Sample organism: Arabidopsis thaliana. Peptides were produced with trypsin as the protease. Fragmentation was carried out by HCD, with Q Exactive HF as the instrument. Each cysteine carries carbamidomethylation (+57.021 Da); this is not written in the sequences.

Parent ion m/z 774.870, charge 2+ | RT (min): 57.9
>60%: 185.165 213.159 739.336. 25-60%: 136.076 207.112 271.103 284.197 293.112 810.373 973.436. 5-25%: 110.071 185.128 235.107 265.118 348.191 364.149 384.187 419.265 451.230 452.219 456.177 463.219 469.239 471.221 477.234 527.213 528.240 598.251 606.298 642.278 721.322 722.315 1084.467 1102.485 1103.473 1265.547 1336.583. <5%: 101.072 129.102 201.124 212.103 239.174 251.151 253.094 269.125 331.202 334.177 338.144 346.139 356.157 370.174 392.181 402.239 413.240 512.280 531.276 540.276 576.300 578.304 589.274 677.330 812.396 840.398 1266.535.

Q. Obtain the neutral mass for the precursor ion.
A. 1547.725 Da, the result of (m/z minus 1.00728) times 2.

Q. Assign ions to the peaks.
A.
| m/z | ion |
|---|---|
| 110.071 | Imm-H |
| 136.076 | Imm-Y |
| 185.128 | int. LA |
| 185.165 | a2 |
| 201.124 | int. SL |
| 207.112 | int. AY-CO |
| 212.103 | int. PN |
| 213.159 | b2 |
| 235.107 | int. AY |
| 251.151 | int. LH |
| 253.094 | y2-H2O |
| 265.118 | int. YE-CO |
| 269.125 | int. PNG |
| 271.103 | y2 |
| 284.197 | b3 |
| 293.112 | int. YE |
| 346.139 | int. AYE-H2O |
| 348.191 | int. LAY |
| 356.157 | int. PNGS |
| 364.149 | int. AYE |
| 370.174 | y7^2 |
| 384.187 | y3 |
| 456.177 | int. YEY |
| 469.239 | int. PNGSL |
| 471.221 | y4 |
| 477.234 | int. LAYE |
| 527.213 | int. AYEY |
| 528.240 | y5 |
| 576.300 | b5 |
| 606.298 | int. PNGSLH |
| 642.278 | y6 |
| 721.322 | y7-H2O |
| 722.315 | y7-NH3 |
| 739.336 | y7 |
| 810.373 | y8 |
| 973.436 | y9 |
| 1084.467 | y10-H2O |
| 1102.485 | y10 |
| 1265.547 | y11 |
| 1336.583 | y12 |

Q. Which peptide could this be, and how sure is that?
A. VLAYEYAPNGSLHD, probability 0.99

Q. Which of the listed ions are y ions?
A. y2, y3, y4, y5, y6, y7, y8, y9, y10, y11 and y12.